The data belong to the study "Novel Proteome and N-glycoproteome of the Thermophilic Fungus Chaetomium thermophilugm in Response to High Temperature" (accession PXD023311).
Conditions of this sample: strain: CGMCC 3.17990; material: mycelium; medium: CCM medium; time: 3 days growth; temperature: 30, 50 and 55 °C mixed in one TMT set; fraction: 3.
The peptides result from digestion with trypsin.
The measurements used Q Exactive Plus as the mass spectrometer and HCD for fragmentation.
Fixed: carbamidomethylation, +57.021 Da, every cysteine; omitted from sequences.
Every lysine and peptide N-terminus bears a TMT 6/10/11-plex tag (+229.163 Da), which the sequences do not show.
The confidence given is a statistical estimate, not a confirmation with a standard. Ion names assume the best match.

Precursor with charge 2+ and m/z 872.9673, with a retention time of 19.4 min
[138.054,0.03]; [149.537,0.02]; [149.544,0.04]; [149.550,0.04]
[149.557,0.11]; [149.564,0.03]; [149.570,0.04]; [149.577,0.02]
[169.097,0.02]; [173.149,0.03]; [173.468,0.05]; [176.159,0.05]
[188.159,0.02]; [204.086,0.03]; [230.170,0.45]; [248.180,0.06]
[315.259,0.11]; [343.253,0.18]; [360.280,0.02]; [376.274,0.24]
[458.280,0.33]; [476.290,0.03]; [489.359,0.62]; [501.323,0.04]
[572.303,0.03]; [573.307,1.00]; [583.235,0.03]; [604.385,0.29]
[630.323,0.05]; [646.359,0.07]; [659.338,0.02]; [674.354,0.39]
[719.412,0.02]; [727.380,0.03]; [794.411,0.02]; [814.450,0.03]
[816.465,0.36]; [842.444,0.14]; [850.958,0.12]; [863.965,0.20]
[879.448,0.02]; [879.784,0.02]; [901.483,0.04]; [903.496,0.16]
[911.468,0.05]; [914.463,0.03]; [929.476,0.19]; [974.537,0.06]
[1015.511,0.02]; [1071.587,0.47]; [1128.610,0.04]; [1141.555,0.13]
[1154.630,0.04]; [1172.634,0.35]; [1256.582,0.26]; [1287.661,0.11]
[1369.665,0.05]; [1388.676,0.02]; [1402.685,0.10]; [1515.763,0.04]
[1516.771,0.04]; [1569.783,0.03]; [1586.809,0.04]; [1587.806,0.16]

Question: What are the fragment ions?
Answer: 376.27 y1 +K | 489.36 y2 +L | 604.39 y3 +D | 719.41 y4 +D | 816.47 y5 +P | 903.50 y6 +S | 974.54 y7 +A | 1071.59 y8 +P | 1172.63 y9 +T | 1287.66 y10 +D | 1402.69 y11 +D | 343.25 b1 +I | 458.28 b2 +D | 573.31 b3 +D | 674.35 b4 +T | 842.44 b6 +PA | 929.48 b7 +S | 1141.56 b9 +PD | 1256.58 b10 +D | 1369.67 b11 +L | 1154.63 y9-18 | 911.47 b7-18 | 315.26 a1 | 646.36 a4 | 814.45 a6 | 901.48 a7 | 863.97 precursor-18^2 | 169.10 internal-PA | 583.24 internal-PASPDD | 230.17 whole tag

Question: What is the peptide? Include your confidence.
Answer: IDDTPASPDDLK
Conf.: 99%

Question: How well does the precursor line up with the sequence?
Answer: theoretical_mz=872.9721; error=-5.5 ppm.